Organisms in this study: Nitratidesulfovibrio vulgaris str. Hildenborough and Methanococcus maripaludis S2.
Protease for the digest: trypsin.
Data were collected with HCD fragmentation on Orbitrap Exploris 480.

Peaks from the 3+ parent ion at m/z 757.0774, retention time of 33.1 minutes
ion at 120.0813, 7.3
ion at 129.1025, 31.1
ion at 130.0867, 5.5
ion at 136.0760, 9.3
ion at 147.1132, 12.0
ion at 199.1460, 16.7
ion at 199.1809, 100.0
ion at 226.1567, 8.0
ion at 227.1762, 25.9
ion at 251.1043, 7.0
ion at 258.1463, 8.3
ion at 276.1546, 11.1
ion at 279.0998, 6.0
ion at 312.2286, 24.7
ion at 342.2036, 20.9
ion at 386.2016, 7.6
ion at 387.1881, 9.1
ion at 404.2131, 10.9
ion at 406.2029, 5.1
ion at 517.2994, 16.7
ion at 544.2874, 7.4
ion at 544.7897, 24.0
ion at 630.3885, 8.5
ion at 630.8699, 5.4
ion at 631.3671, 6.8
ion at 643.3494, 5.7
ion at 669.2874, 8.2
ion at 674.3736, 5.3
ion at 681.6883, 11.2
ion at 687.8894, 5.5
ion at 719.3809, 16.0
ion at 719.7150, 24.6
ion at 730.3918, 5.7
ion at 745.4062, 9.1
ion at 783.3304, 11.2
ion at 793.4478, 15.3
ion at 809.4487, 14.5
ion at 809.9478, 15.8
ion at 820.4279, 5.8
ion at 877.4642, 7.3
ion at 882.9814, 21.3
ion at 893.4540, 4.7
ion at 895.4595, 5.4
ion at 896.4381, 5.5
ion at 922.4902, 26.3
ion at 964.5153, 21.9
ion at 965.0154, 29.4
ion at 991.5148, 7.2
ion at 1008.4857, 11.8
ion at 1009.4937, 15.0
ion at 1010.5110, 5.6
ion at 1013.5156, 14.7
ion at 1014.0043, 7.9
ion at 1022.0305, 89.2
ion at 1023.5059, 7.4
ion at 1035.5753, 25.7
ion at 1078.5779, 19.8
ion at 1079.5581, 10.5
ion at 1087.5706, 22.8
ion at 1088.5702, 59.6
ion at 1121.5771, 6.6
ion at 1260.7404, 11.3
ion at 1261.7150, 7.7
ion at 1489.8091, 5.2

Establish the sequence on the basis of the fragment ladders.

The precursor at m/z 757.0774 with charge 3+ has a neutral mass of 2268.210 Da.

The y series goes from the C-terminus, and its starting value is water plus a proton (19.018):
y1 147.1132: +128.0954 = K
y2 276.1546: +129.0414 = E
y3 404.2131: +128.0585 = Q
y4 517.2994: +113.0863 = L/I
y5 630.3885: +113.0891 = L/I
y6 793.4478: +163.0593 = Y
y7 922.4902: +129.0424 = E
y8 1035.5753: +113.0851 = L/I
y10 1260.7404: +225.1651 = a gap that may be K + P (this step gives no order)
y12 1489.8091: +229.0687 = a gap that may be D + N (this step gives no order)
Beyond the last y ion, up to the whole peptide (MH+): 779.41 = an unresolved gap

The b ladder begins at 1.007 (a proton) and is read from the N-terminus:
b2 227.1762: +226.1689 = a mass that would fit L/I + L/I
b3 342.2036: +115.0274 = D
b? 895.4595: +553.2559 = an unresolved gap
b? 1009.4937: +114.0342 = N

Across the two ladders, b 342.2036 to the complement of y 1489.8091: 438.21 = an unresolved gap
Across the two ladders, b 895.4595 to the complement of y 1489.8091: 115.04 = D

Partial sequence: [226.1689 Da]D[438.21 Da]DN[225.1651 Da]LEYLLQEK. Read L as L or I.

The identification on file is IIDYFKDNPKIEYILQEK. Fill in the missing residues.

226.1689 Da is II, whose residues add up to 226.168.
438.21 Da is YFK, whose residues add up to 438.227.
225.1651 Da is PK, whose residues add up to 225.148.
Its calculated mass is 2268.204 Da, and the precursor gives 2268.210.

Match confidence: 99%
Ions assigned:
120.0813,imm F
129.1025,y1-H2O
130.0867,y1-NH3
136.0760,imm Y
147.1132,y1
199.1809,a2
226.1567,PK internal
227.1762,b2
251.1043,DY-CO internal
258.1463,y2-H2O
276.1546,y2
279.0998,DY internal
342.2036,b3
386.2016,y3-H2O
387.1881,y3-NH3
404.2131,y3
517.2994,y4
630.3885,y5
630.8699,y10++
631.3671,y10++ iso1
643.3494,y15+++
674.3736,b11++
681.6883,y16+++
687.8894,y11++
719.3809,y17+++
719.7150,y17+++ iso1
745.4062,y12++
793.4478,y6
809.4487,y13++
809.9478,y13++ iso1
820.4279,b13++
882.9814,y14++
895.4595,b7
922.4902,y7
964.5153,y15++
965.0154,y15++ iso1
1009.4937,b8
1013.5156,y16-NH3++
1022.0305,y16++
1035.5753,y8
1078.5779,y17++
1260.7404,y10
1489.8091,y12